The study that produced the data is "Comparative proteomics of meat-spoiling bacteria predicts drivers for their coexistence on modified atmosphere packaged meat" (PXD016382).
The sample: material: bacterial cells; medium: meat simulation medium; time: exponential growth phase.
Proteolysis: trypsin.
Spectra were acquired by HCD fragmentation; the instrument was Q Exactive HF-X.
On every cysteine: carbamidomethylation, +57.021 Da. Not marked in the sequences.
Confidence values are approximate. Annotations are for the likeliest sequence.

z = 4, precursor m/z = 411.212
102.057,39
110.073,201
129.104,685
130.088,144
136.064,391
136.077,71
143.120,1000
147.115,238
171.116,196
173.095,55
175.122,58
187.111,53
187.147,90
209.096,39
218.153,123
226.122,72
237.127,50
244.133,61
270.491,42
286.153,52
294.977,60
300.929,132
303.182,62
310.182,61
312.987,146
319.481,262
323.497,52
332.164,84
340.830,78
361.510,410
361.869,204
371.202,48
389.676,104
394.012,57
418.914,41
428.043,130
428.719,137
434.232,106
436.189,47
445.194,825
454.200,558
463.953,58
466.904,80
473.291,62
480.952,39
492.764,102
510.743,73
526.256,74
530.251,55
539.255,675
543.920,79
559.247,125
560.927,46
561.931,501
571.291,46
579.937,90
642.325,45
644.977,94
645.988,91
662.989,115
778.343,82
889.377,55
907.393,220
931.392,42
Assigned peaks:
imm(E): 102.057
imm(H): 110.073
y1-H2O: 129.104
y1-NH3: 130.088
y1: 147.115
y2: 218.153
b2-H2O: 226.122
b2: 244.133
y5++: 286.153
y10+++: 361.869
y7++: 371.202
y8++: 428.719
y4: 434.232
y13+++: 466.904
y9++: 492.764
b5: 559.247
y5: 571.291
y6: 642.325
Interpretation: DKAEDVKDVAHSEAK
Chance of being right: 99%
Other candidates: none close
Molecular formula: C68H112N20O27 | Share of listed intensity explained: 25% | Bonds covered: 10 of 14 | Residues whose order the peaks leave open: D1-K2, A3-D5, S12-E13